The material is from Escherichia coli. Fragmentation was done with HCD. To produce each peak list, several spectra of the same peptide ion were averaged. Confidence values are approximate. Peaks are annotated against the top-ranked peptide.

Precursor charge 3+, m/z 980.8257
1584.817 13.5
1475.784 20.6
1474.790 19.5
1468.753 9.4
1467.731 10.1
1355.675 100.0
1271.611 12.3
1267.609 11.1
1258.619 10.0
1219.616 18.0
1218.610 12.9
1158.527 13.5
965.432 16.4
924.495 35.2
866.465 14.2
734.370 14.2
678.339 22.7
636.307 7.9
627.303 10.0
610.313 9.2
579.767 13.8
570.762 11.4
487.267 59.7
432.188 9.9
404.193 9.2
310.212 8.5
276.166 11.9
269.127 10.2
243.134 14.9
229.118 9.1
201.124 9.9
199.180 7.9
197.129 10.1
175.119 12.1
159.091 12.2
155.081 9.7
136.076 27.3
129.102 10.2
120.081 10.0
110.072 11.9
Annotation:
m/z 175.119: y1 +R
m/z 924.495: y8
m/z 229.118: b2 +VE
m/z 1158.527: b10
m/z 579.767: b10++
m/z 1271.611: b11 +L
m/z 636.307: b11++
m/z 1584.817: b14 +LTV
m/z 570.762: b10-H2O++
m/z 627.303: b11-H2O++
m/z 1467.731: b13-H2O
m/z 734.370: b13-H2O++
m/z 201.124: a2
m/z 136.076: immonium Y
m/z 1468.753: b13-H2O iso1
Top candidate: VEGEERVEETLLTVPGN[Deamidated]YPAYYAAIR (60%)